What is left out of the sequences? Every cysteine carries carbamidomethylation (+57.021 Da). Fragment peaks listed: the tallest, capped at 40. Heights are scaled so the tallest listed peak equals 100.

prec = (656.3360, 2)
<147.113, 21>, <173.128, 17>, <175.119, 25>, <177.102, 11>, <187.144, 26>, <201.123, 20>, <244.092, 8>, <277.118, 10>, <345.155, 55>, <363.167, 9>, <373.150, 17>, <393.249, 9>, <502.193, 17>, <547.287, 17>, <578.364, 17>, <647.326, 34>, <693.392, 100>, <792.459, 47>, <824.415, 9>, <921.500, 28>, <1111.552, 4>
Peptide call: EGGFEVN[Deamidated]GKFVK [99%]
Modified residues: deamidation on N7 | Elemental formula: C60H90N14O19 | Error: +5.2 ppm | Cleavages seen: 7 of 11 | Precursor neutral mass: 1310.657 Da | Order not shown by the fragments: E1-G3, G8-K9, F10-V11
Annotated peaks:
147.113: y1
244.092: b3
277.118: internal FE
373.150: b4-H2O
393.249: y3
502.193: b5-H2O
578.364: y5
647.326: prec-H2O^2
693.392: y6
792.459: y7
921.500: y8

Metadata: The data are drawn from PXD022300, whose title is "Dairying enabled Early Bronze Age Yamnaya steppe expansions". Recorded for this sample: organism: Homo sapiens; material: dental calculus (ancient). Digestion protease: trypsin. Source instrument: Q Exactive HF.